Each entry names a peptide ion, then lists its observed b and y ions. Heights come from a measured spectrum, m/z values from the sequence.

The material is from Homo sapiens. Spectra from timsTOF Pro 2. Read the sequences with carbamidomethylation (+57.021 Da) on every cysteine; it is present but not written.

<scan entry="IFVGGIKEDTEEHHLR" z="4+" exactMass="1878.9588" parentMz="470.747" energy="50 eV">
<mz>288.203 425.262 562.321 583.265 647.313 691.363 820.406 921.454 1036.481 1165.523</mz>
<rel>0.37 0.76 0.49 1.00 0.77 0.20 0.62 0.11 0.35 0.60</rel>
<annotation>"y2" "y3" "y4" "y9^2" "y10^2" "y5" "y6" "y7" "y8" "y9"</annotation>
</scan>

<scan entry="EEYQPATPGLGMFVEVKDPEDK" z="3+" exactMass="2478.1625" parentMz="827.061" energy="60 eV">
<mz>262.140 391.182 422.156 480.238 488.235 603.262 647.267 731.357 819.352 830.425 830.916 965.485 1029.514 1058.536 1205.605 1393.667 1421.641 1660.825</mz>
<rel>0.16 0.28 0.40 0.20 0.08 0.37 0.36 0.42 0.16 0.36 0.60 1.00 0.44 0.29 0.17 0.34 0.38 0.36</rel>
<annotation>"y2" "y3" "b3" "y8^2" "y4" "y5" "b5" "y6" "b7" "y7" "y15^2" "y18^2" "y19^2" "y9" "y10" "y12" "b13" "y15"</annotation>
</scan>

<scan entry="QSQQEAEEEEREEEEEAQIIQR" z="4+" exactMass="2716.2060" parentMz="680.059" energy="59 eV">
<mz>175.119 216.098 303.178 344.156 416.262 472.215 529.346 558.288 601.258 657.404 672.295 728.441 801.337 857.484 930.380 986.527 1023.467 1058.985 1059.422 1115.569 1373.654 1473.609</mz>
<rel>0.31 0.21 0.24 0.33 1.00 0.42 0.27 0.33 0.38 0.65 0.25 0.19 0.21 0.28 0.14 0.07 0.18 0.25 0.10 0.18 0.16 0.20</rel>
<annotation>"y1" "b2" "y2" "b3" "y3" "b4" "y4" "y9^2" "b5" "y5" "b6" "y6" "b7" "y7" "b8" "y8" "y16^2" "y17^2" "b9" "y9" "y11" "b12"</annotation>
</scan>

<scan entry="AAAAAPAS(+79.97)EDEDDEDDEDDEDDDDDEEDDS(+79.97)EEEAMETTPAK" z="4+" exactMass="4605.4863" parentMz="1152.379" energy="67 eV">
<mz>214.119 218.150 285.156 315.203 356.193 389.194 416.250 453.246 517.298 524.283 553.755 618.277 646.341 691.281 701.776 777.381 816.803 820.324 848.418 881.324 935.351 977.461 1060.872 1064.393 1106.503 1179.420 1233.413 1235.546 1294.447 1297.934 1355.448 1402.544 1412.961 1423.490 1477.482 1538.517 1632.598 1653.544 1782.586 1897.613</mz>
<rel>0.42 0.22 0.83 0.54 0.46 0.31 0.24 0.33 1.00 0.31 0.31 0.06 0.56 0.30 0.22 0.58 0.18 0.16 0.70 0.31 0.19 0.39 0.17 0.29 0.25 0.07 0.16 0.09 0.14 0.13 0.16 0.12 0.19 0.07 0.16 0.18 0.15 0.11 0.18 0.18</rel>
<annotation>"b3" "y2" "b4" "y3" "b5" "y7^2" "y4" "b6" "y5" "b7" "y10^2" "y11^2" "y6" "b8" "y12^2" "y7" "y14^2" "b9" "y8" "y15^2" "b10" "y9" "y18^2" "b11" "y10" "b12" "y21^2" "y11" "b13" "y22^2" "y23^2" "y12" "y24^2" "b14" "y25^2" "b15" "y14" "b16" "b17" "b18"</annotation>
</scan>

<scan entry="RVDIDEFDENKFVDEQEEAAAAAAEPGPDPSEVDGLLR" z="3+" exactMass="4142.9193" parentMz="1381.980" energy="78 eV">
<mz>371.204 458.309 484.288 560.251 573.336 599.309 599.315 627.820 672.404 676.346 728.357 740.868 801.446 804.389 847.423 861.902 875.426 888.479 985.531 990.453 1100.558 1119.495 1190.532 1197.611 1226.051 1233.538 1254.632 1297.088 1318.620 1351.685 1361.633 1397.128 1474.165 1480.728 1551.765 1577.744 1580.205 1622.802 1693.839 1708.792 1764.876 1835.913 1851.840 1985.411</mz>
<rel>0.32 0.62 0.27 0.26 0.07 0.43 0.55 0.53 0.71 0.90 0.36 0.49 0.27 0.40 0.21 0.41 0.45 0.28 1.00 0.64 0.17 0.26 0.32 0.34 0.24 0.38 0.14 0.34 0.30 0.37 0.16 0.33 0.47 0.06 0.28 0.43 0.31 0.06 0.24 0.32 0.31 0.16 0.07 0.45</rel>
<annotation>"b3" "y4" "b4" "b9^2" "y5" "y11^2" "b5" "y12^2" "y6" "y13^2" "b6" "y14^2" "y7" "b13^2" "y17^2" "b14^2" "b7" "y8" "y9" "b8" "y10" "b9" "b20^2" "y11" "b21^2" "b10" "y12" "b23^2" "y26^2" "y13" "b11" "b25^2" "b27^2" "y14" "y15" "y30^2" "b29^2" "y16" "y17" "y32^2" "y18" "y19" "b15" "b37^2"</annotation>
</scan>

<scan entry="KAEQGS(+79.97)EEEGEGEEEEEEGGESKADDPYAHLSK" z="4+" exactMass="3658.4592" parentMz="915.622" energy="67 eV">
<mz>200.139 234.145 329.182 347.229 408.224 457.241 465.738 484.288 514.262 523.251 534.698 555.325 563.208 622.817 627.730 656.240 666.333 681.260 718.388 720.762 730.854 759.365 785.283 787.876 810.303 815.441 849.804 852.397 916.919 930.468 939.346 981.440 1045.495 1045.961 1068.388 1110.482 1116.532 1125.410 1175.004 1203.514 1244.627 1254.452 1296.546 1311.474 1331.659 1361.068 1423.020 1440.516 1460.702 1471.546 1517.723 1569.559 1573.609 1574.745 1703.787 1832.830 1961.872</mz>
<rel>0.26 0.15 0.46 0.35 0.36 0.36 0.30 1.00 0.22 0.28 0.49 0.46 0.33 0.23 0.31 0.38 0.28 0.31 0.10 0.45 0.46 0.28 0.49 0.32 0.34 0.82 0.23 0.39 0.53 0.15 0.30 0.61 0.40 0.39 0.28 0.41 0.22 0.21 0.15 0.46 0.15 0.26 0.39 0.26 0.04 0.26 0.12 0.29 0.04 0.20 0.14 0.27 0.18 0.21 0.14 0.04 0.04</rel>
<annotation>"b2" "y2" "b3" "y3" "y7^2" "b4" "y8^2" "y4" "b5" "y9^2" "b9^2" "y5" "b10^2" "y11^2" "b11^2" "b12^2" "y12^2" "b6" "y6" "b13^2" "y13^2" "y14^2" "b14^2" "y15^2" "b7" "y7" "b15^2" "y16^2" "y17^2" "y8" "b8" "y18^2" "y9" "y19^2" "b9" "y20^2" "y10" "b10" "y21^2" "y22^2" "y11" "b11" "y24^2" "b12" "y12" "y25^2" "b26^2" "b13" "y13" "b27^2" "y14" "b14" "y28^2" "y15" "y16" "y17" "y18"</annotation>
</scan>

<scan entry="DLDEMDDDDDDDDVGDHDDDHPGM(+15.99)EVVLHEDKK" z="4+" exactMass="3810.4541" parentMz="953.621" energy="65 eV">
<mz>229.118 275.208 344.145 385.214 390.235 473.188 519.277 604.228 622.321 656.336 699.358 719.255 767.888 769.420 825.401 868.489 882.915 967.557 1024.327 1094.982 1144.516 1243.635 1259.543 1317.056 1397.709 1534.768 1764.822</mz>
<rel>0.69 0.29 0.32 0.98 0.56 1.00 0.90 0.22 0.74 0.63 0.53 0.66 0.65 0.50 0.45 0.34 0.48 0.45 0.23 0.66 0.26 0.21 0.55 0.44 0.42 0.21 0.10</rel>
<annotation>"b2" "y2" "b3" "y6^2" "y3" "b4" "y4" "b5" "y10^2" "y5" "y12^2" "b6" "y13^2" "y6" "y14^2" "y7" "y15^2" "y8" "b18^2" "y19^2" "y20^2" "y10" "y22^2" "y23^2" "y12" "y13" "y15"</annotation>
</scan>